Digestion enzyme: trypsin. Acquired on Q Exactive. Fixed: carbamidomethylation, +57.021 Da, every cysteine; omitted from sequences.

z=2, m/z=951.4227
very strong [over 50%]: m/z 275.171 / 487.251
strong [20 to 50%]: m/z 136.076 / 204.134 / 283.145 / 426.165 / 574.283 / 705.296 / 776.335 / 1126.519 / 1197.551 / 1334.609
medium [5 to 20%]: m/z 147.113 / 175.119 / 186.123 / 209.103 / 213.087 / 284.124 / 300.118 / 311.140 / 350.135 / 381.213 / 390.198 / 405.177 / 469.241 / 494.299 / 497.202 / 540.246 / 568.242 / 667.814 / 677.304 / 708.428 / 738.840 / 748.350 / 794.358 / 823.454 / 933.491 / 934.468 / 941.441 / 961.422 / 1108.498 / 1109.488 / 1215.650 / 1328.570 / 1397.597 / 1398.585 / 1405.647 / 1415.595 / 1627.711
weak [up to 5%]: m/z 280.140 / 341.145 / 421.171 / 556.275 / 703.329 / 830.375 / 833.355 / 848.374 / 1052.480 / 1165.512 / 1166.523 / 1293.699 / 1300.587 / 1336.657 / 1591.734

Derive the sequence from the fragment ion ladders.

Given a precursor m/z of 951.4227 and a charge of 2+, the neutral mass equals 1900.831 Da.

y ladder, read from the C-terminal end, beginning with water plus a proton (19.018):
y1 147.113: +128.095 = K
y2 204.134: +57.021 = G
y3 275.171: +71.037 = A
y4 390.198: +115.027 = D
y5 487.251: +97.053 = P
y6 574.283: +87.032 = S
y8 794.358: +220.075 = tentatively G + Y, order unknown
y9 941.441: +147.083 = F
y11 1126.519: +185.078 = tentatively A + N, or G + Q, order unknown
y12 1197.551: +71.032 = A
y13 1334.609: +137.058 = H
y14 1405.647: +71.038 = A
What is left from the last y ion to MH+: 496.19 = a gap, left open

Here is the b series, read from the N-terminus and starting from a proton (1.007):
b2 311.140: +310.133 = tentatively F + Y, order unknown
b3 426.165: +115.025 = D
b4 497.202: +71.037 = A
b5 568.242: +71.040 = A
b6 705.296: +137.054 = H
b7 776.335: +71.039 = A
b8 833.355: +57.020 = G
b9 961.422: +128.067 = Q
b10 1108.498: +147.076 = F
b11 1165.512: +57.014 = G
b12 1328.570: +163.058 = Y
b13 1415.595: +87.025 = S

So far the sequence reads <310.133>DAAHAGQFGYSPDAGK, with masses in place of the unread parts.

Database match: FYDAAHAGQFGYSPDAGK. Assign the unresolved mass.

FY weighs 310.132, for the gap of 310.133.
Its calculated mass is 1900.838 Da, and the precursor gives 1900.831.

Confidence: high, 99%
Assigned peaks: 136.08 (immonium Y); 147.11 (y1); 186.12 (y2-H2O); 204.13 (y2); 209.10 (internal-AH); 213.09 (internal-PD); 275.17 (y3); 280.14 (internal-AAH); 283.15 (a2); 284.12 (internal-PDA); 300.12 (internal-SPD); 311.14 (b2); 341.15 (internal-PDAG); 350.14 (internal-YDA); 390.20 (y4); 405.18 (internal-GYSP); 421.17 (internal-YDAA); 426.17 (b3); 469.24 (y5-H2O); 487.25 (y5); 497.20 (b4); 540.25 (a5); 556.28 (y6-H2O); 568.24 (b5); 574.28 (y6); 667.81 (y13²⁺); 677.30 (a6); 703.33 (y14²⁺); 705.30 (b6); 738.84 (y15²⁺); 776.34 (b7); 794.36 (y8); 833.36 (b8); 941.44 (y9); 961.42 (b9); 1052.48 (y10-NH3); 1108.50 (b10); 1109.49 (y11-NH3); 1126.52 (y11); 1165.51 (b11); 1166.52 (b11 iso1); 1197.55 (y12); 1328.57 (b12); 1334.61 (y13); 1397.60 (b13-H2O); 1398.59 (b13-NH3); 1405.65 (y14); 1415.60 (b13); 1591.73 (y16); 1627.71 (b15)